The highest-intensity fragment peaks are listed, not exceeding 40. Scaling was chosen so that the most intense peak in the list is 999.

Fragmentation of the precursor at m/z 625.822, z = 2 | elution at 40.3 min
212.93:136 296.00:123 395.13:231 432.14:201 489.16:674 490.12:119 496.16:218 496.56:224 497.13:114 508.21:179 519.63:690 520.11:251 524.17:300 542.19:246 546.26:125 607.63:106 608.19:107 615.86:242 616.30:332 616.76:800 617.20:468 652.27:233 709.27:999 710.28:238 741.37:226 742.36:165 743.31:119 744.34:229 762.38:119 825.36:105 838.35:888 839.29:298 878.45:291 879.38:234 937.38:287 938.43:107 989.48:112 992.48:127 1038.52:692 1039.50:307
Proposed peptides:
1. LVTVEGYGN[+0.9840]AAR - 0.90
Mods: deamidation on N9; Chemical formula: C54H87N15O19; Matched intensity: 66%; Bond coverage: 7 of 11; Residues whose order the peaks leave open: L1-V2, N9-R12
Matched peaks:
432.14: y4
489.16: y5
652.27: y6
709.27: y7
838.35: y8
937.38: y9
1038.52: y10
519.63: y10^2
542.19: b5
762.38: b7
395.13: b4-18
524.17: b5-18
744.34: b7-18
616.76: precursor-18^2
490.12: y5+i
710.28: y7+i
839.29: y8+i
938.43: y9+i
1039.50: y10+i

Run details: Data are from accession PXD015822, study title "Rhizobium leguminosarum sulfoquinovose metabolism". Sample species: Rhizobium cf. leguminosarum. Experimental condition: material: whole cell lysate; treatment: sulfoquinovose. Enzyme used for proteolysis: trypsin. The measurements used LTQ Orbitrap Elite as the mass spectrometer and CID for fragmentation. Fragment masses are of low resolution, good to about 0.5 m/z.